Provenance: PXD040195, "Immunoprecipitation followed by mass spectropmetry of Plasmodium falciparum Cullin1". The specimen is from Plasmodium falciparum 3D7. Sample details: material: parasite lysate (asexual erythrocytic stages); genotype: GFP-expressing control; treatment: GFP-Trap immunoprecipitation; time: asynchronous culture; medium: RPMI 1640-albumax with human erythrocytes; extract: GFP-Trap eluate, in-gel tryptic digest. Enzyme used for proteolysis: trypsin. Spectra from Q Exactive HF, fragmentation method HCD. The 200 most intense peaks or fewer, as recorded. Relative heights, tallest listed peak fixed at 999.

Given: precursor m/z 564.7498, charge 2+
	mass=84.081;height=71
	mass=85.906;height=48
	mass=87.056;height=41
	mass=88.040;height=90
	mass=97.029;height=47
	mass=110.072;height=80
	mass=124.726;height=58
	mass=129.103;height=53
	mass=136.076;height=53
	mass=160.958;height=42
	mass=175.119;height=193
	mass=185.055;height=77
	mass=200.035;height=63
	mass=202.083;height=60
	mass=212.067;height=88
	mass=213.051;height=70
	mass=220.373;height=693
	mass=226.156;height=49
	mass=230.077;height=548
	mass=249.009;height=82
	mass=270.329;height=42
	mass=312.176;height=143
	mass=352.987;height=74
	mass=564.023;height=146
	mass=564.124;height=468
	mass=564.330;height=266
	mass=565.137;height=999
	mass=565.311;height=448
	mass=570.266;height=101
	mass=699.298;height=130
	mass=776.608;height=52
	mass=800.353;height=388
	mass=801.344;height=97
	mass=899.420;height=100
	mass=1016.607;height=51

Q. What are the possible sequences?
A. DNVTEEEHR
Estimated confidence: confident, 99%

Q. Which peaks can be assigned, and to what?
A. b2 230.077, y6 800.353, y1 175.119, y2 312.176, y4 570.266, y7 899.420, a1 88.040, b2-H2O 212.067, immonium H 110.072, b2-NH3 213.051, a2 202.083, immonium N 87.056

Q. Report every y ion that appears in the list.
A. y1, y2, y4, y6 and y7.